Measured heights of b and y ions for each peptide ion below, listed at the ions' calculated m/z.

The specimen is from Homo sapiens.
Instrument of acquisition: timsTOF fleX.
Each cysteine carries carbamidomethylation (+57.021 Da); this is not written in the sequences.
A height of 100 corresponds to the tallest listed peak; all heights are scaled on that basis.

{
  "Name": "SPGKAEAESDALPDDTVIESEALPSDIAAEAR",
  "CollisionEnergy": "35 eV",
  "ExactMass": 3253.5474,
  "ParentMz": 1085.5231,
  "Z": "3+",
  "mass": [929.469, 963.452, 1042.553, 1050.011, 1071.490, 1107.008, 1113.590, 1156.548, 1163.550],
  "RelativeIntensity": [73, 86, 58, 67, 97, 89, 100, 38, 100],
  "ion": ["y9", "b19^2", "y10", "y20^2", "b21^2", "b22^2", "y11", "b12", "b23^2"]
}

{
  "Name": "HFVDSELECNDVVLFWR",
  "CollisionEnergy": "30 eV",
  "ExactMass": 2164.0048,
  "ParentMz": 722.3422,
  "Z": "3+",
  "mass": [361.198, 479.219, 508.267, 586.262, 604.798, 621.351, 673.770, 715.305, 720.419, 723.304, 772.838, 819.488, 828.389, 829.380, 934.515, 957.431, 1048.557, 1117.462, 1208.588, 1231.505, 1346.532],
  "RelativeIntensity": [46, 69, 35, 90, 100, 35, 67, 87, 42, 58, 77, 9, 18, 32, 65, 47, 20, 39, 10, 27, 23],
  "ion": ["y2", "b8^2", "y3", "b5", "y9^2", "y4", "b11^2", "b6", "y5", "b12^2", "b13^2", "y6", "b7", "b14^2", "y7", "b8", "y8", "b9", "y9", "b10", "b11"]
}

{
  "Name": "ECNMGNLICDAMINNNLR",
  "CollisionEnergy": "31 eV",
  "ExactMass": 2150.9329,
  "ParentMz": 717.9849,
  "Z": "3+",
  "mass": [402.246, 404.123, 516.289, 610.779, 630.332, 667.321, 706.228, 743.416, 809.395, 819.312, 874.456, 932.396, 945.493, 1220.551, 1278.491],
  "RelativeIntensity": [27, 47, 58, 73, 35, 49, 54, 100, 35, 36, 57, 30, 47, 29, 18],
  "ion": ["y3", "b3", "y4", "y10^2", "y5", "y11^2", "b6", "y6", "y14^2", "b7", "y7", "b8", "y8", "y10", "b11"]
}

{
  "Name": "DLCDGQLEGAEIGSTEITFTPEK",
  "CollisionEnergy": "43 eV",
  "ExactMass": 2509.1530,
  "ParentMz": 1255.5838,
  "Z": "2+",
  "mass": [373.208, 474.256, 722.372, 802.340, 931.383, 1059.441, 1188.484, 1209.600, 1301.568],
  "RelativeIntensity": [24, 65, 27, 62, 27, 95, 43, 100, 65],
  "ion": ["y3", "y4", "y6", "b7", "b8", "b10", "b11", "y11", "b12"]
}